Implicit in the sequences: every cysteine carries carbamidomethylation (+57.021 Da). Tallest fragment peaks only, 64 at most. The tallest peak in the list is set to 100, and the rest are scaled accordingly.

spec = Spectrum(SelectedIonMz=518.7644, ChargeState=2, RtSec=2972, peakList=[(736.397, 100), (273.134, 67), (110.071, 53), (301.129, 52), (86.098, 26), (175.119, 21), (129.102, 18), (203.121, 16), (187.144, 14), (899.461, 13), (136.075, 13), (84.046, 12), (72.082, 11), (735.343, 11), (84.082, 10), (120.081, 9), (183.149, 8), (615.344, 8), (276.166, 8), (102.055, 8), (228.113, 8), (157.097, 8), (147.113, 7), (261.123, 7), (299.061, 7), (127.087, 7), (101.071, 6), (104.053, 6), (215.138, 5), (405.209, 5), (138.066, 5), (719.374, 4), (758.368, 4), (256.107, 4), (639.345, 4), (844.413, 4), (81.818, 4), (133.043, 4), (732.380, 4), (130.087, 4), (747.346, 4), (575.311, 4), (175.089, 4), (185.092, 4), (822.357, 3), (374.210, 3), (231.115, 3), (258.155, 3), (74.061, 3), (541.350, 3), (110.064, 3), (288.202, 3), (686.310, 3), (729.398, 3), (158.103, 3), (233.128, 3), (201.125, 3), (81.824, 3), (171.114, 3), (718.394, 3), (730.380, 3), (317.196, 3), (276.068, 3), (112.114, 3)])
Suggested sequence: HYPYISTR [0.99]
Modified residues: none; Monoisotopic mass: 1035.5138 Da; Precursor error: +0.5 ppm; Share of listed intensity explained: 57%; Bonds covered: 5 of 7; Protein match: Syntaxin-binding protein 1 (Stxbp1, O08599); Position in protein: 498-505; Residues the ladder does not order: Y4-S6
Marked peaks:
* 86.098 = imm(L/I)
* 110.071 = imm(H)
* 136.075 = imm(Y)
* 175.119 = y1
* 201.125 = internal-IS
* 233.128 = internal-YP-CO
* 258.155 = y2-H2O
* 261.123 = internal-YP
* 273.134 = a2
* 276.166 = y2
* 301.129 = b2
* 639.345 = y5
* 719.374 = y6-NH3
* 736.397 = y6
* 899.461 = y7

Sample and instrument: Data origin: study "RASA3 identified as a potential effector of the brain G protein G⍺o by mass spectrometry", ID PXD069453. Sample species: Mus musculus. Sample conditions: material: whole brain lysate immunoprecipitate; treatment: anti-Gαo IP, GDP; dose: 100 µM nucleotide; extract: gel plug in-gel tryptic digest. Proteins were cut into peptides with trypsin. Instrument: Q Exactive Plus; fragmentation: HCD.